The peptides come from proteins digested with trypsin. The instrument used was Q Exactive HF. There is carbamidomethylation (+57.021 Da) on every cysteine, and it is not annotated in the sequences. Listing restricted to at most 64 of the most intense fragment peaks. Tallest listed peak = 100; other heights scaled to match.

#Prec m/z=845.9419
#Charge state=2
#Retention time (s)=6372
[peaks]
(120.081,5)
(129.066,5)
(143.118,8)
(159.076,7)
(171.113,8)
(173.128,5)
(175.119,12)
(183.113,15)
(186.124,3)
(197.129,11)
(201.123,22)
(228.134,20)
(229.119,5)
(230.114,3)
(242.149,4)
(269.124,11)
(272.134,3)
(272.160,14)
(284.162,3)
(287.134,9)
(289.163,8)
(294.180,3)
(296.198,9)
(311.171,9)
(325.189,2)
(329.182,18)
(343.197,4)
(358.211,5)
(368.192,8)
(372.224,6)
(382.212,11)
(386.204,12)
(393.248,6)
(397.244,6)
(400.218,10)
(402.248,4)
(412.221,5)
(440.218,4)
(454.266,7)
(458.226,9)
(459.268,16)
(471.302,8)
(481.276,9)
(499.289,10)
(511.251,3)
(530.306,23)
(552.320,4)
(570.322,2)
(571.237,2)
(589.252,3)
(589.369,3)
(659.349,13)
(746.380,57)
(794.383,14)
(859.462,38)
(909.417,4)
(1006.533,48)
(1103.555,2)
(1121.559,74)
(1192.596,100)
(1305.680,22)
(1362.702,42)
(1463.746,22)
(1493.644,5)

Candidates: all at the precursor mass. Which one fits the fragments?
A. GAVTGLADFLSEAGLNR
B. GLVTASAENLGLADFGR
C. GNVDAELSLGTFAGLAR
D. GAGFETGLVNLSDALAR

A (GAVTGLADFLSEAGLNR). Totals of matched b and y ions: 20 for A, 2 for B, 1 for C and 3 for D.

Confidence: 0.99
Annotation:
- y11, 1192.596
- y10, 1121.559
- y7, 746.380
- y9, 1006.533
- y13, 1362.702
- y8, 859.462
- y5, 530.306
- y12, 1305.680
- int VT, 201.123
- y14, 1463.746
- b3, 228.134
- b4, 329.182
- y4, 459.268
- int VT-H2O, 183.113
- int AVT, 272.160
- y6, 659.349
- y1, 175.119
- b5, 386.204
- b6, 499.289
- b4-H2O, 311.171
- b6-H2O, 481.276
- int AV, 171.113
- y2, 289.163
- int AV-CO, 143.118
- b5-H2O, 368.192
- int TG, 159.076
- b2, 129.066
- int VT-CO, 173.128
- a5, 358.211
- Imm-F, 120.081
- int TGLA, 343.197
- y3, 402.248
- int GLA, 242.149
- b7-H2O, 552.320
- y2-NH3, 272.134
- y10-H2O, 1103.555
- b7, 570.322